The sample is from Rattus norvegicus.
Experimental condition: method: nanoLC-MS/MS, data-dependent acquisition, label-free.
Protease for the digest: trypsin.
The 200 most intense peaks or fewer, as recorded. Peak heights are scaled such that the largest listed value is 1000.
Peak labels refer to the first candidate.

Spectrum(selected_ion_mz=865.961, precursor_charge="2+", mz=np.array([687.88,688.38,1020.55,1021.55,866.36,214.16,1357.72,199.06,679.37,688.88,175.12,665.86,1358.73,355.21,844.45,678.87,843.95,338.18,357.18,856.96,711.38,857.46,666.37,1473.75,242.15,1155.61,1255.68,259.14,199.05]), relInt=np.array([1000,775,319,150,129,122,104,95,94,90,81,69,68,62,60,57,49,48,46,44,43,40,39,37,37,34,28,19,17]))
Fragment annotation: y1 +R at 175.12, y9 at 1020.55, y12²⁺ +PTR at 687.88, b2 +(+57.02)-AL at 242.15, b3 +D at 357.18, b6 +PTR at 711.38, b10 at 1155.61, y2-NH3 at 259.14, y12-NH3 at 1357.72, y12-H2O²⁺ at 678.87, a2 at 214.16, precursor-H2O²⁺ at 856.96, int(PTR) at 355.21, y12-H2O²⁺ isotope at 679.37, y12²⁺ isotope at 688.38, y12²⁺ 2nd isotope at 688.88, precursor-H2O²⁺ isotope at 857.46, y9 isotope at 1021.55, y12-NH3 isotope at 1358.73
Suggested sequence: (+57.02)-ALDPTRPVTFVSNTR (0.35)